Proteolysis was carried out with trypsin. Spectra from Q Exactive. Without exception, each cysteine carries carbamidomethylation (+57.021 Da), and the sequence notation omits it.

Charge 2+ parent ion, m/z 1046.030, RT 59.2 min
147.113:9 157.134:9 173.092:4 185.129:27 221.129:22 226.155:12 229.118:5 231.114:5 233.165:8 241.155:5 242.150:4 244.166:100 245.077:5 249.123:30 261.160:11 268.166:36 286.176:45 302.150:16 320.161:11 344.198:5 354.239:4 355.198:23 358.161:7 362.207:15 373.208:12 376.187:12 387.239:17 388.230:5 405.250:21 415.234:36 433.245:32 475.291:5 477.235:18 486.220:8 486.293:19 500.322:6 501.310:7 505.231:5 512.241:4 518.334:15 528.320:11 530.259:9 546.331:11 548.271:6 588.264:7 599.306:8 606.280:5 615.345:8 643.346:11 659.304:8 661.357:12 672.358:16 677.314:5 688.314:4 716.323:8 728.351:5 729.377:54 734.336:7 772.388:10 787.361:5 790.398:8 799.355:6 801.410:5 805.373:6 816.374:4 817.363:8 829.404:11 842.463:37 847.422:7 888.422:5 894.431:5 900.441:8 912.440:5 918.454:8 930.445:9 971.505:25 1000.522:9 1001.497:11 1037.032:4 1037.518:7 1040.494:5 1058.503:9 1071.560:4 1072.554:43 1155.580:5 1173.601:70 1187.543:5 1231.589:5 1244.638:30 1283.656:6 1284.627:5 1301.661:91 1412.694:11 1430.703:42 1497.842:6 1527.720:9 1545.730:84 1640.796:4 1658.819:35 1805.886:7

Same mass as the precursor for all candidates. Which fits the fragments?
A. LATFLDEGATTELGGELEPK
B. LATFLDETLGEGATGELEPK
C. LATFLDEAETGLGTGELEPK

A fits best.

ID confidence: confident, 99%
Fragment ions: 147.113 y1 | 157.134 a2 | 173.092 internal AT | 185.129 b2 | 221.129 internal TF-CO | 226.155 y2-H2O | 229.118 internal LD | 231.114 internal TF-H2O | 233.165 internal FL-CO | 244.166 y2 | 245.077 internal DE | 249.123 internal TF | 261.160 internal FL | 268.166 b3-H2O | 286.176 b3 | 302.150 internal ATF-H2O | 320.161 internal ATF | 344.198 internal TFL-H2O | 355.198 y3-H2O | 358.161 internal LDE | 362.207 internal TFL | 373.208 y3 | 376.187 internal FLD | 405.250 a4 | 415.234 b4-H2O | 433.245 b4 | 477.235 internal TFLD | 486.293 y4 | 505.231 internal FLDE | 518.334 a5 | 528.320 b5-H2O | 546.331 b5 | 643.346 b6-H2O | 661.357 b6 | 672.358 y6 | 729.377 y7 | 772.388 b7-H2O | 790.398 b7 | 829.404 b8-H2O | 842.463 y8 | 847.422 b8 | 894.431 y17-H2O++ | 900.441 b9-H2O | 918.454 b9 | 971.505 y9 | 1001.497 b10-H2O | 1037.032 precursor-H2O++ | 1037.518 precursor-NH3++ | 1072.554 y10 | 1155.580 y11-H2O | 1173.601 y11 | 1231.589 b12-H2O | 1244.638 y12 | 1283.656 y13-H2O | 1284.627 y13-NH3 | 1301.661 y13 | 1412.694 y14-H2O | 1430.703 y14 | 1527.720 y15-H2O | 1545.730 y15 | 1640.796 y16-H2O | 1658.819 y16 | 1805.886 y17